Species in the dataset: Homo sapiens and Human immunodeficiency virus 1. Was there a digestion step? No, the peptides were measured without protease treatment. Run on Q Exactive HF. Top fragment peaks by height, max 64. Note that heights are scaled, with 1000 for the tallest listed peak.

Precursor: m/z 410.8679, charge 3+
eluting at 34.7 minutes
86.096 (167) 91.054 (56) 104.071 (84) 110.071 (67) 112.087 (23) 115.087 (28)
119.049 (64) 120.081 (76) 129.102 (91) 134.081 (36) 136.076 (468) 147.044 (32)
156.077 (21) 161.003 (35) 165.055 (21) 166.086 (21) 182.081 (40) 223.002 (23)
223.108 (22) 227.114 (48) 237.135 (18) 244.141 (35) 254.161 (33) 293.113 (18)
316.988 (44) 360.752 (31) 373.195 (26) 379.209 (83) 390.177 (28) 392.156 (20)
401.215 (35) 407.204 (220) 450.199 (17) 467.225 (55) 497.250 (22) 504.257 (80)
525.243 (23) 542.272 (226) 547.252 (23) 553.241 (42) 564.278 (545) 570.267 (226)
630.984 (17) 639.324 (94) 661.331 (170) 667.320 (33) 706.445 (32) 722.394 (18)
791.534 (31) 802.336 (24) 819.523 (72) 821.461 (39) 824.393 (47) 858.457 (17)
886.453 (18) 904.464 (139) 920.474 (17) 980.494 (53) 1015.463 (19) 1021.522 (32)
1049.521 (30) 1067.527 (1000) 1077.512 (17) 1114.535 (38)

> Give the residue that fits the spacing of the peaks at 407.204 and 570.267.
A residue mass of 163.063, that of tyrosine (Y), matches the observed gap of 163.063.

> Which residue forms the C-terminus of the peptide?
Tyrosine, symbol Y.

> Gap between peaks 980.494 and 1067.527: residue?
The distance between the peaks is 87.033, which fits the residue mass of serine (S), 87.032.

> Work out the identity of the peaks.
y1+ 182.081
y3+ 467.225
y4+ 564.278
y5+ 661.331
y6+ 824.393
y7+ 980.494
y8+ 1067.527
b3+ 407.204
b4+ 570.267
b5+ 667.320
b7+ 920.474
b8+ 1049.521
y2-H2O+ 293.113
y3-NH3+ 450.199
y4-NH3+ 547.252
b3-NH3+ 390.177
b4-NH3+ 553.241
a2+ 223.108
a3+ 379.209
a4+ 542.272
a5+ 639.324
a8+ 1021.522
internal SR 244.141
internal PR 254.161
internal SRYP 504.257
immonium R-NH3 112.087
immonium Y 136.076

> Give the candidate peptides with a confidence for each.
YSRYPPREY [99%]

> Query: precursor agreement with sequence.
Expected m/z 410.8683; deviation -0.9 ppm.

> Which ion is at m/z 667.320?
The signal at m/z 667.320 corresponds to b5+, namely the first 5 residues (YSRYP), charge 1+.

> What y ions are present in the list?
y1, y3, y4, y5, y6, y7 and y8.